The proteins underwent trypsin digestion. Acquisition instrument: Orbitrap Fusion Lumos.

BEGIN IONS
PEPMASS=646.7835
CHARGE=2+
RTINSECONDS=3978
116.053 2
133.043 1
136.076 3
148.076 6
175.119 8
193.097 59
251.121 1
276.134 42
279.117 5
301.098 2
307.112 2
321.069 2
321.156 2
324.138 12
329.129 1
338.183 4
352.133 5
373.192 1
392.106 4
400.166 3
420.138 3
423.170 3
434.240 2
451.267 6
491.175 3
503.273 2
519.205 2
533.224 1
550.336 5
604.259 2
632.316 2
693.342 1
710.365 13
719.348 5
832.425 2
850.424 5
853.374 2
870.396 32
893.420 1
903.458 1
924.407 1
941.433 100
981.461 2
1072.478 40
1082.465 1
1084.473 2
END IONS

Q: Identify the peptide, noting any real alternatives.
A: [+57.0215]-YMAC[+57.0215]C[+57.0215]VLYR
Match confidence: probable
Also possible: none close

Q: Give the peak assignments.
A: 941.433 y7; 193.097 a1; 1072.478 y8; 870.396 y6; 710.365 y5; 324.138 a2; 175.119 y1; 451.267 y3; 352.133 b2; 550.336 y4; 338.183 y2; 392.106 int. AC[+57.0215]C[+57.0215]; 491.175 int. AC[+57.0215]C[+57.0215]V; 420.138 int. C[+57.0215]C[+57.0215]V; 136.076 imm(Y); 423.170 b3; 321.156 y2-17; 321.069 int. C[+57.0215]C[+57.0215]; 434.240 y3-17; 853.374 y6-17; 924.407 y7-17; 533.224 int. C[+57.0215]C[+57.0215]VL; 133.043 imm(C(cam)); 373.192 int. C[+57.0215]VL; 693.342 y5-17

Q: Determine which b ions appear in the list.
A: b2 and b3.

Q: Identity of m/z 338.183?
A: The ion y2 accounts for m/z 338.183: the last 2 residues (YR), charge 1+.